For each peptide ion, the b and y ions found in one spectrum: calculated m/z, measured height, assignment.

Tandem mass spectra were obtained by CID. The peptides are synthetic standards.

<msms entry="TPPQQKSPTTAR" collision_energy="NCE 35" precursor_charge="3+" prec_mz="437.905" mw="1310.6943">
<mz_values>174.106 175.119 199.108 224.629 246.156 273.156 296.160 316.672 340.690 347.204 380.719 384.206 424.219 444.749 448.251 483.256 508.778 545.304 552.278 557.304 569.299 605.831 632.336 680.373 760.431 767.405 864.457 888.490</mz_values>
<intensity_values>1 1 14 1 1 14 1 6 2 4 2 22 3 1 6 2 3 28 4 100 2 7 6 10 1 3 1 1</intensity_values>
<ion>"y3²⁺" "y1" "b2" "y4²⁺" "y2" "y5²⁺" "b3" "y6²⁺" "b6²⁺" "y3" "y7²⁺" "b7²⁺" "b4" "y8²⁺" "y4" "b9²⁺" "y9²⁺" "y5" "b5" "y10²⁺" "b11²⁺" "y11²⁺" "y6" "b6" "y7" "b7" "b8" "y8"</ion>
</msms>

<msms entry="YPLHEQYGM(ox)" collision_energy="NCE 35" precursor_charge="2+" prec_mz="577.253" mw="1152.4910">
<mz_values>166.053 223.075 256.137 261.123 374.207 384.687 386.138 390.653 447.195 466.219 494.730 495.721 511.266 514.197 640.309 643.239 768.367 780.298 893.382 931.431 988.452 990.435</mz_values>
<intensity_values>10 48 1 6 3 1 66 1 2 3 8 45 20 16 25 6 91 11 12 100 79 8</intensity_values>
<ion>"y1" "y2" "b4²⁺" "b2" "b3" "b6²⁺" "y3" "y6²⁺" "y7²⁺" "b7²⁺" "b8²⁺" "y8²⁺" "b4" "y4" "b5" "y5" "b6" "y6" "y7" "b7" "b8" "y8"</ion>
</msms>

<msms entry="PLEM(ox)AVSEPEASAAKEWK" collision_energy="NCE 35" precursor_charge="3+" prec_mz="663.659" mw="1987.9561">
<mz_values>211.144 331.187 333.192 340.187 366.706 410.222 445.740 462.235 487.222 510.261 558.788 590.330 623.309 657.328 661.367 666.825 716.359 732.404 744.360 751.878 764.372 819.436 825.396 828.893 873.402 890.473 921.933 946.459 970.455 1019.516 1099.498 1116.568 1170.535 1245.611 1257.567 1328.604 1332.643 1399.641 1431.711</mz_values>
<intensity_values>7 2 52 13 1 5 12 7 15 2 72 9 8 16 1 3 27 18 10 28 2 40 37 84 43 100 4 15 4 6 10 18 4 1 1 2 3 2 1</intensity_values>
<ion>"b2" "y5²⁺" "y2" "b3" "y6²⁺" "y7²⁺" "y8²⁺" "y3" "b4" "y9²⁺" "y10²⁺" "y4" "y11²⁺" "b6" "y5" "y12²⁺" "y13²⁺" "y6" "b7" "y14²⁺" "b15²⁺" "y7" "y15²⁺" "b16²⁺" "b8" "y8" "b17²⁺" "y17²⁺" "b9" "y9" "b10" "y10" "b11" "y11" "b12" "b13" "y12" "b14" "y13"</ion>
</msms>

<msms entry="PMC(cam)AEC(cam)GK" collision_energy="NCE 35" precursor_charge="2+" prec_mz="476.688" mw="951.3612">
<mz_values>147.113 204.134 229.101 247.107 362.641 364.165 389.131 428.162 460.168 493.208 564.245 589.211 724.275 749.242 806.263 855.316</mz_values>
<intensity_values>3 2 15 1 6 19 18 11 8 7 29 6 100 3 6 21</intensity_values>
<ion>"y1" "y2" "b2" "y4²⁺" "y6²⁺" "y3" "b3" "y7²⁺" "b4" "y4" "y5" "b5" "y6" "b6" "b7" "y7"</ion>
</msms>

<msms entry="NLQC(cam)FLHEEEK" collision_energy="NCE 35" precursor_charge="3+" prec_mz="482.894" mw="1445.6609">
<mz_values>138.581 147.113 203.103 228.134 276.155 336.153 356.193 392.695 405.198 466.230 516.224 521.742 534.241 546.245 586.264 610.274 650.785 663.292 666.816 776.376 784.384 913.435 931.452 1042.477 1091.483 1171.520</mz_values>
<intensity_values>1 1 1 10 4 1 3 1 1 10 1 1 1 30 4 100 1 2 8 1 1 1 1 1 1 1</intensity_values>
<ion>"y2²⁺" "y1" "y3²⁺" "b2" "y2" "y5²⁺" "b3" "y6²⁺" "y3" "y7²⁺" "b4" "b8²⁺" "y4" "y8²⁺" "b9²⁺" "y9²⁺" "b10²⁺" "b5" "y10²⁺" "b6" "y6" "b7" "y7" "b8" "y8" "b9"</ion>
</msms>

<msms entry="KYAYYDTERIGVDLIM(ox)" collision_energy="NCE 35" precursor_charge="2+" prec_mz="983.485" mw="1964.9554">
<mz_values>279.137 292.166 363.203 392.221 507.248 517.727 526.266 531.287 606.317 639.324 652.320 663.338 680.830 689.329 730.364 776.422 787.878 802.387 804.356 844.420 900.962 905.404 919.438 932.523 1034.447 1061.566 1162.614 1190.548 1277.641 1303.632 1360.653 1440.704 1459.722 1574.749 1603.767 1674.804 1687.833 1800.917 1837.868</mz_values>
<intensity_values>1 1 1 4 4 1 6 1 3 1 1 7 2 9 7 7 36 3 27 52 100 3 37 10 7 6 29 14 16 23 8 17 18 18 9 11 7 2 4</intensity_values>
<ion>"y2" "b2" "b3" "y3" "y4" "b8²⁺" "b4" "y9²⁺" "y5" "y11²⁺" "b10²⁺" "y6" "b11²⁺" "b5" "b12²⁺" "y7" "b13²⁺" "y13²⁺" "b6" "b14²⁺" "b15²⁺" "b7" "y15²⁺" "y8" "b8" "y9" "y10" "b9" "y11" "b10" "b11" "y12" "b12" "b13" "y13" "y14" "b14" "b15" "y15"</ion>
</msms>

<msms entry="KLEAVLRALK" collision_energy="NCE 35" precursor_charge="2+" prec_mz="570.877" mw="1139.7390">
<mz_values>242.186 260.197 331.234 350.247 371.229 385.766 405.763 441.282 442.266 450.287 487.335 497.824 506.829 541.334 600.419 654.419 699.488 770.525 810.520 881.557 899.567 994.641 1012.651</mz_values>
<intensity_values>6 2 4 1 6 2 2 8 4 9 8 37 100 10 22 5 16 29 6 12 50 21 30</intensity_values>
<ion>"b2" "y2" "y3" "y6²⁺" "b3" "y7²⁺" "b7²⁺" "b8²⁺" "b4" "y8²⁺" "y4" "b9²⁺" "y9²⁺" "b5" "y5" "b6" "y6" "y7" "b7" "b8" "y8" "b9" "y9"</ion>
</msms>

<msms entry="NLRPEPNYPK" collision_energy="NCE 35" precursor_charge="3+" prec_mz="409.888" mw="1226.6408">
<mz_values>147.113 192.621 204.118 228.134 244.166 261.140 305.669 309.666 354.195 384.235 407.229 411.217 422.714 481.288 500.764 521.272 541.275 557.306 610.331 618.325 707.383 747.367 821.426 844.420 984.490</mz_values>
<intensity_values>2 4 1 11 7 1 14 39 1 42 1 1 33 1 100 8 2 41 7 30 1 1 1 3 1</intensity_values>
<ion>"y1" "b3²⁺" "y3²⁺" "b2" "y2" "y4²⁺" "b5²⁺" "y5²⁺" "b6²⁺" "b3" "y3" "b7²⁺" "y7²⁺" "b4" "y8²⁺" "y4" "b9²⁺" "y9²⁺" "b5" "y5" "b6" "y6" "b7" "y7" "b8"</ion>
</msms>

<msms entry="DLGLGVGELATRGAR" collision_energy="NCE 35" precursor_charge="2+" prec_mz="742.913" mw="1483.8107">
<mz_values>229.118 246.156 286.140 303.178 372.727 399.224 437.249 456.245 459.279 465.759 515.294 543.804 555.314 560.326 591.828 600.346 612.335 620.338 628.857 631.363 655.857 685.399 744.448 854.462 873.490 925.499 930.512 1026.547 1029.580 1086.601 1182.648 1199.686 1239.669 1256.707 1310.706</mz_values>
<intensity_values>1 1 2 2 2 1 1 1 1 1 1 3 1 1 1 2 1 1 5 1 1 100 1 1 1 1 2 1 1 1 1 1 1 1 2</intensity_values>
<ion>"b2" "y2" "b3" "y3" "y7²⁺" "b4" "y8²⁺" "b5" "y4" "y9²⁺" "y10²⁺" "y11²⁺" "b6" "y5" "b12²⁺" "y12²⁺" "b7" "b13²⁺" "y13²⁺" "y6" "b14²⁺" "y14²⁺" "y7" "b9" "y8" "b10" "y9" "b11" "y10" "y11" "b12" "y12" "b13" "y13" "b14"</ion>
</msms>